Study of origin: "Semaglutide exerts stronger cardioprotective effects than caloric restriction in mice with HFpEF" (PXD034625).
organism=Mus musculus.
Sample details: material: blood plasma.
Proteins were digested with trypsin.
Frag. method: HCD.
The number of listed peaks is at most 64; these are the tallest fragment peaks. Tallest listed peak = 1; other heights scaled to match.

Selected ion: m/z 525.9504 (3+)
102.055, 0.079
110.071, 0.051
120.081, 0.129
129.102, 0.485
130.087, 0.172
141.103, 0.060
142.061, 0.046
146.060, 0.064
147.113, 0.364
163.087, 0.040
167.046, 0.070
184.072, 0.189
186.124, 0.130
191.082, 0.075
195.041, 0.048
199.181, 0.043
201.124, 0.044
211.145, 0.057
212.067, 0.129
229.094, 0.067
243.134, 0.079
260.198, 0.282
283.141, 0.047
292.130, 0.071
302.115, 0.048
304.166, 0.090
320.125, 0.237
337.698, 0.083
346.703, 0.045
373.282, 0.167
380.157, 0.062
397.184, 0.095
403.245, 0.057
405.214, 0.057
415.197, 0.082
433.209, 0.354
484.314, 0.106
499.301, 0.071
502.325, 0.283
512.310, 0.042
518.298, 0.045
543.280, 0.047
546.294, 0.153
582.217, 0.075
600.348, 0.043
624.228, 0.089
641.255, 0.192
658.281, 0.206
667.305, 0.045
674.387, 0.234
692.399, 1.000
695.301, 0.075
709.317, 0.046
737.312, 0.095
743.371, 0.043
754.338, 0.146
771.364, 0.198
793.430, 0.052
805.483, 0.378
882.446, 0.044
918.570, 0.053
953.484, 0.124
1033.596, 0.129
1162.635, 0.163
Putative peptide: NNGKEDLIW(kyn)EILK - highly likely, 90%
Calculated monoisotopic mass: 1574.8304 Da
Mass error: -0.7 ppm
Matched intensity: 76%
Bond coverage: 10 of 12
Protein's organism: Mus musculus
Assigned peaks:
- 102.055: imm. E
- 129.102: y1-H2O
- 130.087: y1-NH3
- 147.113: y1
- 186.124: GK internal
- 212.067: b2-NH3
- 229.094: b2
- 243.134: EI internal
- 260.198: y2
- 292.130: W(kyn)E-CO internal
- 302.115: W(kyn)E-H2O internal
- 304.166: IW(kyn) internal
- 320.125: W(kyn)E internal
- 337.698: y5-H2O(2+)
- 346.703: y5(2+)
- 373.282: y3
- 397.184: b4-NH3
- 403.245: y6(2+)
- 415.197: IW(kyn)E-H2O internal
- 433.209: IW(kyn)E internal
- 484.314: y4-H2O
- 502.325: y4
- 546.294: LIW(kyn)E internal
- 641.255: b6-NH3
- 658.281: b6
- 674.387: y11(2+)
- 692.399: y5
- 743.371: a7
- 754.338: b7-NH3
- 771.364: b7
- 805.483: y6
- 918.570: y7
- 1033.596: y8
- 1162.635: y9